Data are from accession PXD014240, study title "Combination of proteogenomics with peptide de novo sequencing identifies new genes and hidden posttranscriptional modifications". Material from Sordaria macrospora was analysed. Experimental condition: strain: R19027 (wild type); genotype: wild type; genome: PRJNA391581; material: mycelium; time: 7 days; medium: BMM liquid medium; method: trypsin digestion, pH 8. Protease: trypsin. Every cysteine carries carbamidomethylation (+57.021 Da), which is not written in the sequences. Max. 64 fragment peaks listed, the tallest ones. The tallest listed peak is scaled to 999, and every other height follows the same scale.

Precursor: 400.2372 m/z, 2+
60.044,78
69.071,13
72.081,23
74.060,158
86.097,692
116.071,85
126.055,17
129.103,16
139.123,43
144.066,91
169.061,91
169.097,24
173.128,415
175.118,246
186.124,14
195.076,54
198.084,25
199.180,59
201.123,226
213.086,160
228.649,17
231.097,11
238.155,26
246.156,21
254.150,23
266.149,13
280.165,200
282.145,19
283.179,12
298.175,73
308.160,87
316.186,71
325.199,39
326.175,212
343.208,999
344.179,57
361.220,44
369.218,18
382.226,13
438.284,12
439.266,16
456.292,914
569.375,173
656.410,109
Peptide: (ac)-TSIIPAR
Assignment confidence: 70%
Other contenders: (ac)-TSLLPAR (25%)
These differ only by I and L, which have the same mass.
Precursor neutral mass: 798.460 Da
Annotated peaks, assuming the first:
- 343.208: y3
- 456.292: y4
- 86.097: imm(L/I)
- 173.128: internal SI-CO
- 175.118: y1
- 201.123: internal SI
- 569.375: y5
- 213.086: b2-H2O
- 74.060: imm(T)
- 656.410: y6
- 144.066: b1
- 116.071: a1
- 60.044: imm(S)
- 316.186: a3
- 344.179: b3
- 325.199: y3-H2O
- 169.097: internal PA
- 246.156: y2
- 228.649: y4²⁺
- 439.266: y4-NH3
- 438.284: y4-H2O
- 231.097: b2